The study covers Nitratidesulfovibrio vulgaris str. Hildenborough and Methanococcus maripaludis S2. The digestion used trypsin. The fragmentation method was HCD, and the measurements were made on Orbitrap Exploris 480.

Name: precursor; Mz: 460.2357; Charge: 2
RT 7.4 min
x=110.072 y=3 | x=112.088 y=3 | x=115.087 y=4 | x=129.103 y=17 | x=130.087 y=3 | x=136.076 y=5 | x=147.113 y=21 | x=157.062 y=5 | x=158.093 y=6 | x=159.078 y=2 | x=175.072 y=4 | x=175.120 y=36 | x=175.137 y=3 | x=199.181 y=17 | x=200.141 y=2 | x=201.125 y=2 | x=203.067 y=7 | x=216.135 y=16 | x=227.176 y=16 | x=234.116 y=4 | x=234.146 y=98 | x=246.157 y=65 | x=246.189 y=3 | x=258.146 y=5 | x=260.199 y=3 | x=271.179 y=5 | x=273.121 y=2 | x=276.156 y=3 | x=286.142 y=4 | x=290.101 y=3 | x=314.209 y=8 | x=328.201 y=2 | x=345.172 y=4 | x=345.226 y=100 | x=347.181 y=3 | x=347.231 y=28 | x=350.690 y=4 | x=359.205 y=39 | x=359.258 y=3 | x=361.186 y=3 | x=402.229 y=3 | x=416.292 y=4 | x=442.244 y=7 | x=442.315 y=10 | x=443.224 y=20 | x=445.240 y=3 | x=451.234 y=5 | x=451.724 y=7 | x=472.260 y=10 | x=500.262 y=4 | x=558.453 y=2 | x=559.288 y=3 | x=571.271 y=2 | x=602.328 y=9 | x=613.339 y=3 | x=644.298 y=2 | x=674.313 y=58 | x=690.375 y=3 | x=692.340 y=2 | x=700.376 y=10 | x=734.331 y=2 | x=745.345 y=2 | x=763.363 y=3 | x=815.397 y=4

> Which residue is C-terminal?
R, arginine.

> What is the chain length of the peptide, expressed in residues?
Peptide length = 8 residues.

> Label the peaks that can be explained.
175.120	y1 +R
246.157	y2 +A
361.186	y3 +D
359.205	y6++ +SLR
203.067	b2 +SD
290.101	b3 +S
559.288	b5 +LR
674.313	b6 +D
745.345	b7 +A
158.093	y1-NH3
500.262	y4-NH3
613.339	y5-NH3
700.376	y6-NH3
350.690	y6-NH3++
815.397	y7-NH3
175.072	a2
451.234	p-H2O++
451.724	p-NH3++
112.088	R-NH3 immonium

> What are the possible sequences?
  SDSLRDAR, probability 0.95

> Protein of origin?
CBS domain protein (DVU_1850, Q72AZ0, Nitratidesulfovibrio vulgaris), residues 18 to 25.

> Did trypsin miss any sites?
1 in total, after R5.

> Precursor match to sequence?
The calculated m/z equals 460.2332; accordingly, the error equals +5.4 ppm.

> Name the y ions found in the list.
y1, y2, y3 and y6.